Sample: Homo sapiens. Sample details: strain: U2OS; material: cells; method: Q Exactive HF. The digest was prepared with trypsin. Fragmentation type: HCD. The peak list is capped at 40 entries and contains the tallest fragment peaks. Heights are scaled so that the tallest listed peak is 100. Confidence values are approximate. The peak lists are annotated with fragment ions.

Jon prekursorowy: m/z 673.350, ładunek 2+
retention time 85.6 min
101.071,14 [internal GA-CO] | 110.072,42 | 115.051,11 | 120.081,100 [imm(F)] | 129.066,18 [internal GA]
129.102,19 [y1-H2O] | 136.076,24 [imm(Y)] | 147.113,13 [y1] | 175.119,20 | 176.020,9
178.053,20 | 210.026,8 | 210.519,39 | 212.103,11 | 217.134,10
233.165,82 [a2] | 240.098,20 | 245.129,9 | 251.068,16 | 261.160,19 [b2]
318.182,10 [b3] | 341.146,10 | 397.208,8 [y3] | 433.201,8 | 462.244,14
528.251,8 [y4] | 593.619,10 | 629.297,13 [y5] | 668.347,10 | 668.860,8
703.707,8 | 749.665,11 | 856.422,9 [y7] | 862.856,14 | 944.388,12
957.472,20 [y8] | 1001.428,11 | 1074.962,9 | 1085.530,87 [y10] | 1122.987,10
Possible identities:
#1 FLGATNLTMYSK | very strong
Bond coverage: 8 of 11
Taxon: Homo sapiens
Precursor neutral mass: 1344.685 Da
Residues the ladder does not order: F1-L2, N6-L7, Y10-S11